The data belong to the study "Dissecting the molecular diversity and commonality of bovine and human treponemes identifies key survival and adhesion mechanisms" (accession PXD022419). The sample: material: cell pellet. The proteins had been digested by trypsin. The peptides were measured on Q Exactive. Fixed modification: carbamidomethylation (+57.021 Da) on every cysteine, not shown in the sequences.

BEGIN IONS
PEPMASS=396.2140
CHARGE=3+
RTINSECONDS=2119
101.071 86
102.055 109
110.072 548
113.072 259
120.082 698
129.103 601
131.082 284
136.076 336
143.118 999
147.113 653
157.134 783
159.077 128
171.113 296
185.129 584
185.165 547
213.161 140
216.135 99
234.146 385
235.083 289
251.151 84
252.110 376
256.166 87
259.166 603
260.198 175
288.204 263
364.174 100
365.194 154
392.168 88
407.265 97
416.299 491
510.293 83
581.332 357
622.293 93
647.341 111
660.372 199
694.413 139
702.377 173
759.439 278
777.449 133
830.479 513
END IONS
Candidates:
1. GTNHIQEFLK (confidence 0.99)
Formula: C53H83N15O16 | Monoisotopic mass: 1185.6142 Da | Matched intensity: 33% | Protein match: 1-acyl-sn-glycerol-3-phosphate acyltransferase (FUT82_00990, A0A0B7GYV1) | Neutral mass: 1185.620 Da | Stretches of unproven order: G1-T2, N3-H4, I5-E7
Peaks accounted for:
101.071	Imm-Q
102.055	Imm-E
110.072	Imm-H
120.082	Imm-F
129.103	y1-H2O
131.082	a2
147.113	y1
159.077	b2
260.198	y2
365.194	int. NHI
392.168	b4-H2O
407.265	y3
647.341	y5-NH3
759.439	y6-H2O
777.449	y6